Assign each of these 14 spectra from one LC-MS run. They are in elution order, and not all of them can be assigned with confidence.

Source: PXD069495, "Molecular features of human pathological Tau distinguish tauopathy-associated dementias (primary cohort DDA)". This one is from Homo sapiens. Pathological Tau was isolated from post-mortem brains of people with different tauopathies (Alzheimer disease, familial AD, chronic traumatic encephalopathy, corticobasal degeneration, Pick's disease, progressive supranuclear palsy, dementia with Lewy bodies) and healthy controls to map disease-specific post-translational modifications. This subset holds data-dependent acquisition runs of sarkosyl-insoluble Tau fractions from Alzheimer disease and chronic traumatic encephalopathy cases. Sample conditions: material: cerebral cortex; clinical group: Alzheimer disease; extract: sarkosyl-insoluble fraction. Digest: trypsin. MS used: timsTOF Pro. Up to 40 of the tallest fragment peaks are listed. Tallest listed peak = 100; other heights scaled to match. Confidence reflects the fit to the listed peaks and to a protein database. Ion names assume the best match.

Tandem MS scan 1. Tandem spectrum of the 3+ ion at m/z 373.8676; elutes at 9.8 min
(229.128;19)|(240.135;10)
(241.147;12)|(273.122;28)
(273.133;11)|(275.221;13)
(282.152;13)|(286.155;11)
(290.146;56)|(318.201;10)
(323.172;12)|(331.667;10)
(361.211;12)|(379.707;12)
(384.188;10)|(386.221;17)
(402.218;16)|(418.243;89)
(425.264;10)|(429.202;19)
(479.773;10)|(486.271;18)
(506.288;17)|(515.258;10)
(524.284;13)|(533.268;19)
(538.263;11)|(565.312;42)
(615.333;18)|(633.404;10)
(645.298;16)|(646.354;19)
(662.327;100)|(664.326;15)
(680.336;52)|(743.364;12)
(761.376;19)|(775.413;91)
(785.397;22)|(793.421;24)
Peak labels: no assignments
Candidate sequences: no reliable match

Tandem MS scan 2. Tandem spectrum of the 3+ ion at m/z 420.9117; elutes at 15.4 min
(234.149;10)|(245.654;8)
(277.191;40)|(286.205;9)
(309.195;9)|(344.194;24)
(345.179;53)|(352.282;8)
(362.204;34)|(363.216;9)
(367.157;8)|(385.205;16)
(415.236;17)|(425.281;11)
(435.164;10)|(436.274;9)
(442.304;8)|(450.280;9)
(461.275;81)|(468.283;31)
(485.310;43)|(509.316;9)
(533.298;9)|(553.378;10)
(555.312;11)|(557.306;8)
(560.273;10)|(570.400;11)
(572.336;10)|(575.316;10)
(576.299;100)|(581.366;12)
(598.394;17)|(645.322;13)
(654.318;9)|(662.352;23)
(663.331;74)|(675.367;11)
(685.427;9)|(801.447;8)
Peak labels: {"362.204": "y4", "461.275": "y5", "344.194": "y4-18", "345.179": "y4-17", "415.236": "precursor-17^3"}
Candidate sequences:
- MKVPKFS(-18.01)VSGAK [0.25]
- something unlisted [0.75]

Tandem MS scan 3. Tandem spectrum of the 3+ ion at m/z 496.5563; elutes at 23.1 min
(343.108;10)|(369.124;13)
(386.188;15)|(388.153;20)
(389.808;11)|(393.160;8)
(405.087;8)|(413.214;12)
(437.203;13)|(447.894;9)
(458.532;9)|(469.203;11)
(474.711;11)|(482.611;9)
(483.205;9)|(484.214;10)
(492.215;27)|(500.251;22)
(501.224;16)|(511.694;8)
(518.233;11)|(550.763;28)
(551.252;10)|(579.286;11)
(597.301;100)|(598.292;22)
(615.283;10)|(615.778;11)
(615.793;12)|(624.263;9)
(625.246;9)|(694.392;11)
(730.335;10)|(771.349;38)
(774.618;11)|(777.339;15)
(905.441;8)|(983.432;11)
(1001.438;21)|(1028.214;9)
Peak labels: no assignments
Candidate sequences: none found

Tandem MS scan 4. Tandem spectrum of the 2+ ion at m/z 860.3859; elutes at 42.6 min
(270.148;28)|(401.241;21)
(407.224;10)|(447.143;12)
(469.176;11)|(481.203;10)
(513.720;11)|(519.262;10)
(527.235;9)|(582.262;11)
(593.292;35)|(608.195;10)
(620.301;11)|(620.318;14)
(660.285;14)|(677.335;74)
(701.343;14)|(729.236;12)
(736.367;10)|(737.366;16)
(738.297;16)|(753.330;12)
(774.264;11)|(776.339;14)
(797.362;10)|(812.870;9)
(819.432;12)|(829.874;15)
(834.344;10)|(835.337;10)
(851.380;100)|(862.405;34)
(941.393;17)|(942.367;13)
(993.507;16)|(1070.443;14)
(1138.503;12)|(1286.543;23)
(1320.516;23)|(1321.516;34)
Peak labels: {"620.318": "y5", "677.335": "y6", "851.380": "y7", "1138.503": "y9", "582.262": "b5", "834.344": "y7-17", "738.297": "b6-18", "469.176": "int. GTYM(+15.99)"}
Candidate sequences:
- IGTYM(+15.99)C(+71.04)IC(+71.04)GPGYQR [0.85]
- something unlisted [0.15]

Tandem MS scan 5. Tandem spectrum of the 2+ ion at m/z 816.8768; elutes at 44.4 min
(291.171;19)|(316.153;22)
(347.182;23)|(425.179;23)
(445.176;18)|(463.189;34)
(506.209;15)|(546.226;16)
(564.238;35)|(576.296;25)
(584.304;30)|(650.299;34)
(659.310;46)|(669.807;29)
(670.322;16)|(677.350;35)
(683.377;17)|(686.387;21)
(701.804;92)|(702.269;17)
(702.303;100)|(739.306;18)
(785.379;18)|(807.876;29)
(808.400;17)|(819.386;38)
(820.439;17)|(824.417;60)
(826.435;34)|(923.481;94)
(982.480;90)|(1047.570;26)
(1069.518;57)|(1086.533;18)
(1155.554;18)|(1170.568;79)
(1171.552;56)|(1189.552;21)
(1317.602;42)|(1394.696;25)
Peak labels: {"677.350": "y6", "824.417": "y7", "982.480": "y9", "1069.518": "y10", "1170.568": "y11", "1317.602": "y12", "659.310": "y12^2", "316.153": "b3", "463.189": "b4", "564.238": "b5", "650.299": "y12-18^2", "445.176": "b4-18", "546.226": "b5-18", "807.876": "precursor-18^2"}
Candidate sequences:
- DSLM(+15.99)TSSAFDTSQVK [0.90]

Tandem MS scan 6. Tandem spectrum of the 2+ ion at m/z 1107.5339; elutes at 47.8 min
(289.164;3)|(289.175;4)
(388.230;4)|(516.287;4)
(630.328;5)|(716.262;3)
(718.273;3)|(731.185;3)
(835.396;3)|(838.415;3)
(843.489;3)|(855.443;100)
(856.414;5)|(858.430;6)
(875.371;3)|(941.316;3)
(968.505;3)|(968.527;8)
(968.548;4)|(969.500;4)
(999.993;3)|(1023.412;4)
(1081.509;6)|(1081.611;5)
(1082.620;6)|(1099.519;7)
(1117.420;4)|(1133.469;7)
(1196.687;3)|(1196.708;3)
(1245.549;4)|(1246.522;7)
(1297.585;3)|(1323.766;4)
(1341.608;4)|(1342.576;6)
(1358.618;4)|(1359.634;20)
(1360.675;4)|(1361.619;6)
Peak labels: {"289.164": "y2", "388.230": "y3", "516.287": "y4", "630.328": "y5", "855.443": "y7", "968.527": "y8", "1081.611": "y9", "718.273": "b7", "1133.469": "b10", "1246.522": "b11", "1359.634": "b12", "838.415": "y7-17", "1341.608": "b12-18", "1342.576": "b12-17", "1082.620": "y9 13C"}
Candidate sequences:
- N(+0.98)TNDANSC(+71.04)QIIIPQNQVNR [0.45]
- NTN(+0.98)DANSC(+71.04)QIIIPQNQVNR [0.20]
- NTNDAN(+0.98)SC(+71.04)QIIIPQNQVNR [0.20]
Same sequence; the site is what is uncertain.

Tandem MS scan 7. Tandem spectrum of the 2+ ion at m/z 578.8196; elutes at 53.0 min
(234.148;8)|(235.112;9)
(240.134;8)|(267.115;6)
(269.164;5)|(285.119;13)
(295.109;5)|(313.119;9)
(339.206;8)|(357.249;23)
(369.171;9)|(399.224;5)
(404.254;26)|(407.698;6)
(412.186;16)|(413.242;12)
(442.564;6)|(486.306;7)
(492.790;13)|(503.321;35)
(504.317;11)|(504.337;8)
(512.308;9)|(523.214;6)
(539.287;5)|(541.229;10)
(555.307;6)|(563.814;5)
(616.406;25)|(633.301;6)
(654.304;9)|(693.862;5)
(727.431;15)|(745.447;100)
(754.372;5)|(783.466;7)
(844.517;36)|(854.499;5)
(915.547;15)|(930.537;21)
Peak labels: {"234.148": "y2", "404.254": "y4", "503.321": "y5", "616.406": "y6", "745.447": "y7", "844.517": "y8", "915.547": "y9", "492.790": "y10^2", "313.119": "b4", "412.186": "b5", "541.229": "b6", "654.304": "b7", "727.431": "y7-18", "295.109": "b4-18", "523.214": "b6-18", "285.119": "a4", "240.134": "int. S(-18.01)AV", "399.224": "int. EIVG", "413.242": "int. AVEI"}
Candidate sequences:
- DGS(-18.01)AVEIVGLSK [0.60]
- D(-18.01)GSAVEIVGLSK [0.30]
Same sequence; the site is what is uncertain.

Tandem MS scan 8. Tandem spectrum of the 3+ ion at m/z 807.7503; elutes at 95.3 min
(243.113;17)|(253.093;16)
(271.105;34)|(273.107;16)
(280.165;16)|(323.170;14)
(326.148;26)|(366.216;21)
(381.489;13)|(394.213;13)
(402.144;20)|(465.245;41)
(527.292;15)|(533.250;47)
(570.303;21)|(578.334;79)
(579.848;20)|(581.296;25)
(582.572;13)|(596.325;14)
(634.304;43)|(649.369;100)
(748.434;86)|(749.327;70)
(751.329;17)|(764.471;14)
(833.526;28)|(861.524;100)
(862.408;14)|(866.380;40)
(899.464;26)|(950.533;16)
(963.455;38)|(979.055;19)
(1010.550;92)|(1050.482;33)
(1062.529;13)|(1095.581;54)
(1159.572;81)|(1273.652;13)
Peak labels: no assignments
Candidate sequences: no peptide assigned

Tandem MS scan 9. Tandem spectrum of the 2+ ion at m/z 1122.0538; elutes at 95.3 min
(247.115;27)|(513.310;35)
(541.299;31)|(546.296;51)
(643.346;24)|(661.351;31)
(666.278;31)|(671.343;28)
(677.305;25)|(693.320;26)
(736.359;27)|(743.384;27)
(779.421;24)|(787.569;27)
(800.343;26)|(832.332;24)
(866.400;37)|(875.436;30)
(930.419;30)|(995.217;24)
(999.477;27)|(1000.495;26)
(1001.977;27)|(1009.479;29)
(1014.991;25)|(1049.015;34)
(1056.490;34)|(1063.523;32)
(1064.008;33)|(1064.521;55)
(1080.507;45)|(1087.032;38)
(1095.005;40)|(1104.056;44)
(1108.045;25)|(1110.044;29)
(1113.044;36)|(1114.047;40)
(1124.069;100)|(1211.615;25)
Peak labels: {"1000.495": "y7", "1064.521": "y17^2", "541.299": "b5", "999.477": "b9"}
Candidate sequences:
- LQALDTGWNELHKMWENR at M+2 [0.40]
- something unlisted [0.60]

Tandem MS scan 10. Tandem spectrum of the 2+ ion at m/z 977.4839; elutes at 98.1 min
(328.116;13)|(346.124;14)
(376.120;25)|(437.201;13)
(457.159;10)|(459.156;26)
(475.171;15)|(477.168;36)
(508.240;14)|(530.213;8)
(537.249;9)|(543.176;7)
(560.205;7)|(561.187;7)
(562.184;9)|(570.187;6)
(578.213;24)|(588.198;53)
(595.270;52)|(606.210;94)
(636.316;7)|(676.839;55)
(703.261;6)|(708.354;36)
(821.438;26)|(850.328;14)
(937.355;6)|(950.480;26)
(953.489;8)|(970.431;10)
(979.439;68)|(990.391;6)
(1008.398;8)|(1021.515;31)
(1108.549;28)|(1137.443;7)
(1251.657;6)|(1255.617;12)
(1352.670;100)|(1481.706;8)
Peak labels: {"537.249": "y4", "636.316": "y5", "953.489": "y8", "1251.657": "y11"}
Candidate sequences:
- LADQC(+71.04)TGLQGFLVFHSF [0.75]
- something unlisted [0.25]

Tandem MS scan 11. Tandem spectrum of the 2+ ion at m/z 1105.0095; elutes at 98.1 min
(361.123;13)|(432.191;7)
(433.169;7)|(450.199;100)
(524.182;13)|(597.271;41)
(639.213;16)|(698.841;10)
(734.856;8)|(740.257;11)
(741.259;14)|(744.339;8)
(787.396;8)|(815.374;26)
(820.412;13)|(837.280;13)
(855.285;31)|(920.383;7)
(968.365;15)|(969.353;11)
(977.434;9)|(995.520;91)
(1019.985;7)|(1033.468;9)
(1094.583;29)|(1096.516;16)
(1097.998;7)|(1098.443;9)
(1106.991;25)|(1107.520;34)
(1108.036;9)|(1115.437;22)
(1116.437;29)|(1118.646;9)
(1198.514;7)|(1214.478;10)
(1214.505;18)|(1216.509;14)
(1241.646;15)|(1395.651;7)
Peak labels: {"995.520": "y8", "1094.583": "y9", "1241.646": "y10", "361.123": "b3", "524.182": "b4", "639.213": "b5", "740.257": "b6", "855.285": "b7", "968.365": "b8", "1115.437": "b9", "1214.505": "b10", "837.280": "b7-18", "1116.437": "b9 13C"}
Candidate sequences:
- (+27.99)-MSNYDTDLFVPYFEAIQK [0.40]
- something unlisted [0.60]

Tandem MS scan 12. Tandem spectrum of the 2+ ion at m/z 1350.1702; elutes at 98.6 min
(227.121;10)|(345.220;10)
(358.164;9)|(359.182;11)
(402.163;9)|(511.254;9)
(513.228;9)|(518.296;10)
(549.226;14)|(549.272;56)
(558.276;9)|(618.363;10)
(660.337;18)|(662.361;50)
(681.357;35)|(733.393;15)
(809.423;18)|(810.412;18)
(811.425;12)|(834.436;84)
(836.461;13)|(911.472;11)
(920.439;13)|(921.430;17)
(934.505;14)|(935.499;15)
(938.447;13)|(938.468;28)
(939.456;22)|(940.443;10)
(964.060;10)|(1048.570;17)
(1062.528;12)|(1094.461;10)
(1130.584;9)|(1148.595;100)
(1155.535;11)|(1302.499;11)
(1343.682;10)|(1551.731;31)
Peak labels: {"549.272": "y4", "662.361": "y5", "733.393": "y6", "834.436": "y7", "1551.731": "y13", "1155.535": "y19^2", "518.296": "b4", "681.357": "b5", "809.423": "b6", "938.468": "b7", "1148.595": "b9", "920.439": "b7-18", "921.430": "b7-17", "1130.584": "b9-18", "549.226": "int. QYQE"}
Candidate sequences:
- YLLQYQEPIPC(+47.98)EQLVTALC(+71.04)DIK [0.35]
- something unlisted [0.65]

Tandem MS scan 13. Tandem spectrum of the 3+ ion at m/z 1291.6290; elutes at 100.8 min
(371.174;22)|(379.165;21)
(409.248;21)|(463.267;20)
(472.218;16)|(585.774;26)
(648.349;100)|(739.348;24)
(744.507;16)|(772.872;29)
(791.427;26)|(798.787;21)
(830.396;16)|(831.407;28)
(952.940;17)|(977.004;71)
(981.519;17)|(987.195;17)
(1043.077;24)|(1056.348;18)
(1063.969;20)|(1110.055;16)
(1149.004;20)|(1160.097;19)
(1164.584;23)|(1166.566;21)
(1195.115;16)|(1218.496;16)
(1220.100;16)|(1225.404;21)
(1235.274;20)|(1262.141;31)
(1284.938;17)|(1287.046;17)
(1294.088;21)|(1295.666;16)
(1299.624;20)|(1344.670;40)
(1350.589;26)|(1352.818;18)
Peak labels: {"648.349": "y5", "772.872": "y13^2", "977.004": "y17^2", "1262.141": "y22^2", "1350.589": "b14", "739.348": "b8-18", "409.248": "int. PPLT"}
Candidate sequences:
- SN(+0.98)GLGPVMSGNTAYPVISC(+71.04)PPLTPDWGVQDVWSSLR [0.30]
- something unlisted [0.70]

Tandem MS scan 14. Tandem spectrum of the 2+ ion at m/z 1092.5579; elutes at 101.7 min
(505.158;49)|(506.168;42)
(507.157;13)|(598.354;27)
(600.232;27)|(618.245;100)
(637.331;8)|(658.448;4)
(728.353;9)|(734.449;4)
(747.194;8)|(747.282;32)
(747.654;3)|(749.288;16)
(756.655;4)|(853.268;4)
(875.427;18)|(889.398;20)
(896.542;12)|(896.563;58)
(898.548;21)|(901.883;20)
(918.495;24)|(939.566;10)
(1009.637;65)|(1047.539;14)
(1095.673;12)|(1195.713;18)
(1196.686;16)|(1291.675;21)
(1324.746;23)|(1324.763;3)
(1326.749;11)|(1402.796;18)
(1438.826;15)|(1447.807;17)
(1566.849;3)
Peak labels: {"658.448": "y6", "896.563": "y8", "1009.637": "y9", "1195.713": "y11", "598.354": "y11^2", "1324.746": "y12", "1566.849": "y14", "505.158": "b4", "618.245": "b5", "747.282": "b6", "600.232": "b5-18"}
Candidate sequences:
- YN(-17.03)EDLELEDAIHTAILTLK [0.35]
- something unlisted [0.65]